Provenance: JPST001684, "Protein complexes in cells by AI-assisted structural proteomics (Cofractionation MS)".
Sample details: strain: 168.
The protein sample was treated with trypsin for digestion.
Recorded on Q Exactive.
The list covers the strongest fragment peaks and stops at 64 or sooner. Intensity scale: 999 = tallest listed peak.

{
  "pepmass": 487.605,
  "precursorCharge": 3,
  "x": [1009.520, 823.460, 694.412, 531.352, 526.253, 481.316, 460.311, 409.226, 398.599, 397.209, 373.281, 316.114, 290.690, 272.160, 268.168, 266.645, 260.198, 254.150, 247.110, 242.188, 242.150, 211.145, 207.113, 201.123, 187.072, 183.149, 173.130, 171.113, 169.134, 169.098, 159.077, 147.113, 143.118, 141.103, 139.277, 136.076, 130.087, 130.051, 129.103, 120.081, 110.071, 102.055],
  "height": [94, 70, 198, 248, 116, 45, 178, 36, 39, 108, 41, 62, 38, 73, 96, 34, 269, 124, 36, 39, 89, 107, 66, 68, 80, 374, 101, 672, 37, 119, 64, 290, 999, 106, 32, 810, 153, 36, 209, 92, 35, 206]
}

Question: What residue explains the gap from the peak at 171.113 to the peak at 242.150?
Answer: The interval measures 71.037 and matches alanine (A), residue mass 71.037.

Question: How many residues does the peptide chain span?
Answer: 14 residues.

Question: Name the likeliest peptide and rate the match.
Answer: GLAPLGEEYASILK
Probability: 0.99

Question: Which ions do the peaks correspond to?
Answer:
- immonium E, 102.055
- y1-H2O, 129.103
- y1-NH3, 130.087
- immonium Y, 136.076
- internal-AP-CO, 141.103
- a2, 143.118
- y1, 147.113
- internal-AS, 159.077
- internal-AP, 169.098
- b2, 171.113
- internal-SI-CO, 173.130
- internal-PL-CO, 183.149
- internal-GE, 187.072
- internal-SI, 201.123
- internal-PL, 211.145
- b3, 242.150
- y2-H2O, 242.188
- internal-ASI-H2O, 254.150
- y2, 260.198
- internal-PLG, 268.168
- internal-ASI, 272.160
- internal-GEE, 316.114
- y3, 373.281
- internal-PLGE, 397.209
- y4, 460.311
- internal-PLGEE, 526.253
- y5, 531.352
- y6, 694.412
- y7, 823.460
- y9, 1009.520

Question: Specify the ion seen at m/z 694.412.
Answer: m/z 694.412 is labelled y6, which refers to the last 6 residues (YASILK), charge 1+.

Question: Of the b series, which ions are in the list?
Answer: b2 and b3.

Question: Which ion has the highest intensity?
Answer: m/z 143.118 = a2; the first 2 residues (GL), charge 1+, minus CO.

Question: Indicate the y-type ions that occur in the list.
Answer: y1, y2, y3, y4, y5, y6, y7 and y9.